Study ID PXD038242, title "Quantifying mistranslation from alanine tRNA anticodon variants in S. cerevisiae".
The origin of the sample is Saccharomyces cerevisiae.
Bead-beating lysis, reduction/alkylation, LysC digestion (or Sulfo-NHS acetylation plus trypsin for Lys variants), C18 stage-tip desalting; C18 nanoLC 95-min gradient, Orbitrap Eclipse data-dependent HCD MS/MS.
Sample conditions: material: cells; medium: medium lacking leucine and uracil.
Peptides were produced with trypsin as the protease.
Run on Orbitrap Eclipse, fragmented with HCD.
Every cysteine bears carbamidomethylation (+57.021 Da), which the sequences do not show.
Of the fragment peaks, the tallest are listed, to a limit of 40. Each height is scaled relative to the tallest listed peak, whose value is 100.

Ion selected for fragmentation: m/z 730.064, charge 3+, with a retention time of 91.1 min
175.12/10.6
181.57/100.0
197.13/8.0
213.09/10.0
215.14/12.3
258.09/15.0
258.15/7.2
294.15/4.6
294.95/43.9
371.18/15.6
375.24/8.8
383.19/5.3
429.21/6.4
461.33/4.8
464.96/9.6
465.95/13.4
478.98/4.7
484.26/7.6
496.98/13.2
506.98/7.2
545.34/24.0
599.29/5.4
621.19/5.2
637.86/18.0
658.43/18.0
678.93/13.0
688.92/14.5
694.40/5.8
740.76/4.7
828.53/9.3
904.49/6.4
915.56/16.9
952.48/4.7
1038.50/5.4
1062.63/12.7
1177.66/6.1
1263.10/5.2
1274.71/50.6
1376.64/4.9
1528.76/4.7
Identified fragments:
175.12  y1
375.24  y3
545.34  y4
658.43  y5
828.53  y6
915.56  y7
1062.63  y8
1177.66  y9
1274.71  y10
637.86  y10(2+)
694.40  y11(2+)
215.14  a2
371.18  int PCL
484.26  int PCLL
Match: EISTPCLLPDFSK[+42.0106]IK[+42.0106]SIR
How sure: 90%
PTMs: acetylation on K13 and acetylation on K15 | Calculated mass: 2187.1609 Da | Explained intensity: 40% | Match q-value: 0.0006 | From protein: Anaphase-promoting complex subunit 1 (APC1, P53886) | Residues: 1586-1603 | Taxon: Saccharomyces cerevisiae | Observed mass: 2187.170 Da | Stretches of unproven order: E1-L7, S16-I17